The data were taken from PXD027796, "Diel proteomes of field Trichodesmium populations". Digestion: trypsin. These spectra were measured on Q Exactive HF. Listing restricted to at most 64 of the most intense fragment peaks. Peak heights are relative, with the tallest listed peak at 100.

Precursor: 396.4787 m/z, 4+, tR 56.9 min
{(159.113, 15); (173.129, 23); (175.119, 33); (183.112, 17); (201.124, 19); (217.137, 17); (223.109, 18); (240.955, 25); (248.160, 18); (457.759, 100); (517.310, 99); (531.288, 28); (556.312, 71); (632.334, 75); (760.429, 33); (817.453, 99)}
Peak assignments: {"y1 +R": 175.119, "y4 +TQL": 517.310, "y5 +D": 632.334, "y6 +K": 760.429, "y7 +G": 817.453, "y8^2 +P": 457.759, "b5": 556.312}
Top candidate: LKQDAIPGKDTQLR (very strong)
Modified residues: none
Chemical formula: C68H119N21O22
Calculated mass: 1581.8839 Da
Explained intensity: 74%
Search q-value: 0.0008
Order not fixed by the main ion series: L1-A5, T11-L13